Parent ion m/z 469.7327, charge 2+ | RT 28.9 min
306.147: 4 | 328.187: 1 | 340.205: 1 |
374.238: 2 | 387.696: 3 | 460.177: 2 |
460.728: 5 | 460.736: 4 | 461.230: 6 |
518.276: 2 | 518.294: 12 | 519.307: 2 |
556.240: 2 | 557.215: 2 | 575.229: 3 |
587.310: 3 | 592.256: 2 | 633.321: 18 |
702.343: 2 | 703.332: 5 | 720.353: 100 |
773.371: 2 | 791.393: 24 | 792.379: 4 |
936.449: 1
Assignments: 374.238: y3 +LNK, 518.294: y5 +GS, 633.321: y6 +N[Deamidated], 720.353: y7 +S, 791.393: y8 +A, 306.147: b3 +FAS, 702.343: y7-H2O, 703.332: y7-NH3, 773.371: y8-H2O, 460.177: b5-H2O, 460.728: precursor-H2O++
Putative peptide: FASN[Deamidated]GSLNK (0.99)
Bond coverage: 5 of 8
Precursor neutral mass: 937.451 Da
Order not fixed by the main ion series: G5-S6, L7-K9

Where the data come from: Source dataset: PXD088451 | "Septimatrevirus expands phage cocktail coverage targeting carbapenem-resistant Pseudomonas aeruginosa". Digestion: trypsin. Measured on timsTOF HT.